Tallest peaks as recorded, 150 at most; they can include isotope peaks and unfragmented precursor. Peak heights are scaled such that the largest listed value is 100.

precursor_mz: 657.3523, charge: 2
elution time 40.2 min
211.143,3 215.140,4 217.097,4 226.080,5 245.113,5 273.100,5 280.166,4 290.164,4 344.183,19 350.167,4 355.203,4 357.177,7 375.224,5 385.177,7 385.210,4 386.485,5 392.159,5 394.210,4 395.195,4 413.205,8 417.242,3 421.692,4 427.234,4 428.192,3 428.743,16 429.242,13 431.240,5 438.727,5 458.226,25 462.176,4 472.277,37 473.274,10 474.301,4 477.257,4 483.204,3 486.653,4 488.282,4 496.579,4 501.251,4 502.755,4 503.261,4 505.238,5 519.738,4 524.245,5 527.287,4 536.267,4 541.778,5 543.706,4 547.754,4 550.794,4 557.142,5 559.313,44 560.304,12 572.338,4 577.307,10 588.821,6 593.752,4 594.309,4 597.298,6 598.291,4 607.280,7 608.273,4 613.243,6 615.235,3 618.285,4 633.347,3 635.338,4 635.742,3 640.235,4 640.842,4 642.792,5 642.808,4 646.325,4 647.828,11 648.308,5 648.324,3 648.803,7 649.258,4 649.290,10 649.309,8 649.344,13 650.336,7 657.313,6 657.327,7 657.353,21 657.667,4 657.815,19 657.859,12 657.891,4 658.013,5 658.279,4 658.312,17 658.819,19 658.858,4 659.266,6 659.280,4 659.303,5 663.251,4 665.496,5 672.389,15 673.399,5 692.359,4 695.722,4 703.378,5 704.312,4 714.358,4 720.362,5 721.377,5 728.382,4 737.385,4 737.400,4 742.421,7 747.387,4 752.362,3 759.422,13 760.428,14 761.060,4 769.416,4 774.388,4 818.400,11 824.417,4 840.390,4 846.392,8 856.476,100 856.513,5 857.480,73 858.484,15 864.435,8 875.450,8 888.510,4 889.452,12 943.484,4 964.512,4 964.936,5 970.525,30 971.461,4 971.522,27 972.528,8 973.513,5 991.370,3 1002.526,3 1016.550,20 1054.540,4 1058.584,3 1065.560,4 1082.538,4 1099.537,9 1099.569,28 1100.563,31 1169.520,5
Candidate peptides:
1) TLENPSLSPIDK, probability 99%
Modified residues: none; Formula: C57H96N14O21; Error: +2.0 ppm; Intensity explained: 47%; Bond coverage: 8 of 11; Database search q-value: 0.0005; Neutral mass: 1312.690 Da
Peak labels: 211.143: int PI; 215.140: b2; 245.113: y2-NH3; 344.183: b3; 357.177: int LEN; 375.224: y3; 385.210: int PSLS; 413.205: int SPID; 428.743: y8^2; 429.242: y8^2 iso1; 458.226: b4; 472.277: y4; 477.257: y9-NH3^2; 541.778: y10-NH3^2; 559.313: y5; 657.353: parent^2; 657.859: parent^2 iso1; 672.389: y6; 673.399: y6 iso1; 737.385: b7-H2O; 759.422: y7; 824.417: b8-H2O; 856.476: y8; 857.480: y8 iso1; 858.484: y8 iso2; 970.525: y9; 971.522: y9 iso1; 972.528: y9 iso2; 1082.538: y10-NH3; 1099.569: y10; 1100.563: y10 iso1

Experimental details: The sample was taken from Adineta vaga. Digestion: trypsin. The data come from timsTOF Pro.